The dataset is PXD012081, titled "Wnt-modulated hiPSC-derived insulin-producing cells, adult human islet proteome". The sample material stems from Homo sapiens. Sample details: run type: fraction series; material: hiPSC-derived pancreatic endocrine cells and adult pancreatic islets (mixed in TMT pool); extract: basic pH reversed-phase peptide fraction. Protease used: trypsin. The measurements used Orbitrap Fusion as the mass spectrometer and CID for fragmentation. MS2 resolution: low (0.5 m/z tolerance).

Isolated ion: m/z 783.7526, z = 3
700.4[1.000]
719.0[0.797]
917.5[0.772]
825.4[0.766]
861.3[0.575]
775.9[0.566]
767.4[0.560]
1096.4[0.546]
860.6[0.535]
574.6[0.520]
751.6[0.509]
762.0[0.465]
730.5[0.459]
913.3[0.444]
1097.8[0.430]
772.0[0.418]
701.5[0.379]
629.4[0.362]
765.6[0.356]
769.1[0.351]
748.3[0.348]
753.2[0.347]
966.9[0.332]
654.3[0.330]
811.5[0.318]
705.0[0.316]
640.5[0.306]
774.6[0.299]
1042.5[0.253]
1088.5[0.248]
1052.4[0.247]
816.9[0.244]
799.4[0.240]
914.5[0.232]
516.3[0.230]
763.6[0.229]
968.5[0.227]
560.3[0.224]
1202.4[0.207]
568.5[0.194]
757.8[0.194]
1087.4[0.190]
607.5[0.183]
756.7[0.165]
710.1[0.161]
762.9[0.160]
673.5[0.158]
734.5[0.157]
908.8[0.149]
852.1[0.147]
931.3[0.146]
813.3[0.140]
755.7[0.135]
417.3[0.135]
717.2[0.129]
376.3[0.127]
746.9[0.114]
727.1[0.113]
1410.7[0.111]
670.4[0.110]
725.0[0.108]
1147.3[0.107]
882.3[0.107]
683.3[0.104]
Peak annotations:
y3: 417.3
y4: 516.3
y5: 629.4
y6: 700.4
y7: 799.4
y8: 913.3
y9: 1042.5
b6: 931.3
b8++: 574.6
b9++: 654.3
b10++: 719.0
b11++: 775.9
b12++: 825.4
b13++: 861.3
b14++: 917.5
b15++: 966.9
b17++: 1088.5
y6-NH3: 683.3
b13-H2O++: 852.1
y12++ or b10-H2O++: 710.1
y6 isotope: 701.5
Best candidate: (tmt)-ARPYLTSEC(cam)ENVALVLER
Certainty: 0.99
Modified residues: a TMT 6/10/11-plex tag on the N-terminus and carbamidomethylation on C9
Formula: C99[13C]4H170N27[15N]O32S
From protein: Zinc finger protein 292 (ZNF292, O60281)
Neutral mass: 2348.236 Da